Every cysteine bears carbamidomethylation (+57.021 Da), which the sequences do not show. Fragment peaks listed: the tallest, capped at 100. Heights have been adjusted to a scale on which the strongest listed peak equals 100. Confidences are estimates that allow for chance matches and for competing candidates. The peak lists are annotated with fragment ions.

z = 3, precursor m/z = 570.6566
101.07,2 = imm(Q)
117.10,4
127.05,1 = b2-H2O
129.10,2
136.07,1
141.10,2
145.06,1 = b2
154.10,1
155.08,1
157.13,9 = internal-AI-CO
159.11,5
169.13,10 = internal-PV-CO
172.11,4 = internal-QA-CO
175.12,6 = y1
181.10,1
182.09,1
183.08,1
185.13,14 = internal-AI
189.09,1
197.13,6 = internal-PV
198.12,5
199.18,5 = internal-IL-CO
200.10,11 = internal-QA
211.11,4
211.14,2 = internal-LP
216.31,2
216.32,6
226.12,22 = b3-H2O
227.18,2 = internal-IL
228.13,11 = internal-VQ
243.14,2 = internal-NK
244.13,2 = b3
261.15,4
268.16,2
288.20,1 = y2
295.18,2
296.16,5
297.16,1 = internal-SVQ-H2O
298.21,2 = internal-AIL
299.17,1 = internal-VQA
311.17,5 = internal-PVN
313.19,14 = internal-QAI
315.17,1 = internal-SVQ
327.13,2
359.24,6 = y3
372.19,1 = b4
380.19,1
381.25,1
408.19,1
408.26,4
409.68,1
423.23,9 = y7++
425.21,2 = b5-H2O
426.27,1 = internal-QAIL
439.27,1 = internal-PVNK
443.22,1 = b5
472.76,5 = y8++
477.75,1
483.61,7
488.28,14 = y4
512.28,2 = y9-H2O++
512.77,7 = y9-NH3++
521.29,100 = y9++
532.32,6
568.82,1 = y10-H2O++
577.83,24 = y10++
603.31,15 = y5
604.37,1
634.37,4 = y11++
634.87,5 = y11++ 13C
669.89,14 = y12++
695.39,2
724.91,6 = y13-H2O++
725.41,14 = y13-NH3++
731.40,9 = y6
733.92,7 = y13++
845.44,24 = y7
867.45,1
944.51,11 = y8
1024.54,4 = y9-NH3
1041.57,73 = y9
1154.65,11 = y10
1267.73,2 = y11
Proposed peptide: GSVQAILPVNKDEAIR, 99%
Modified residues: none; Molecular formula: C74H128N22O24; From protein: Tail-specific protease (NAMH_0652, B9L8V6); Protein positions: 307-322; Precursor neutral mass: 1708.948 Da

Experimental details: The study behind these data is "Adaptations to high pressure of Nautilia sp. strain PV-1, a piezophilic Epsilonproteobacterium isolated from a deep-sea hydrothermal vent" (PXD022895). Organism of origin: Nautilia sp. PV-1. Cells lysed in Laemmli buffer with sonication and urea, SDS-PAGE gel bands trypsin-digested, peptides desalted on a precolumn and separated on a 75 µm nano column; label-free spectral counting on Q Exactive HF with nanoelectrospray. The sample: strain: PV-1; material: cells; genome: NZ_CP026530. Proteolysis was carried out with trypsin. The instrument in this experiment was Q Exactive HF.